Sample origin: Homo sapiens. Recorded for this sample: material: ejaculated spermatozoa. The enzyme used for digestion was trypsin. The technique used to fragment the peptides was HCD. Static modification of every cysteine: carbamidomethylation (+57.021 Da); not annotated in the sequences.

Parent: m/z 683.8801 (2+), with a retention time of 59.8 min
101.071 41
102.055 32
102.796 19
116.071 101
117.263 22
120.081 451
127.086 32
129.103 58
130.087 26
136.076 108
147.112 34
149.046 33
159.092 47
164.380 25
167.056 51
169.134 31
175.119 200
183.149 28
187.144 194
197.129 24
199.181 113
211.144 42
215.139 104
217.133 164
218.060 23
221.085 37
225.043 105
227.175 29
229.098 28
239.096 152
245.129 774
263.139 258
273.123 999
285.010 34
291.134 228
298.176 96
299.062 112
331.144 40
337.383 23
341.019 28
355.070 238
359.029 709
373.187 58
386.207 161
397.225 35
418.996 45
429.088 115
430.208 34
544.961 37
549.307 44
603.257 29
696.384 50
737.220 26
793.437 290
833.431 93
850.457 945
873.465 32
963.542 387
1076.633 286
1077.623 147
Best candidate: (ac)-TFLLGPFQFVR (prob. 99%)
Modified residues: acetylation on the N-terminus
Chemical formula: C68H99N15O15
Monoisotopic mass: 1365.7445 Da
Precursor mass error: +0.8 ppm
Species: Homo sapiens
Measured neutral mass: 1365.746 Da
Residues whose order the peaks leave open: T1-F2, F7-V10
Annotated peaks: b2-H2O = 273.123, y7 = 850.457, PF internal = 245.129, Imm-F = 120.081, y8 = 963.542, y6 = 793.437, y9 = 1076.633, a2 = 263.139, b2 = 291.134, y1 = 175.119, PF-CO internal = 217.133, b3-H2O = 386.207, LL-CO internal = 199.181, a1 = 116.071, y7-NH3 = 833.431, PFQ internal = 373.187, y5 = 696.384, Imm-Q = 101.071, y6^2 = 397.225, GPFQ internal = 430.208, LL internal = 227.175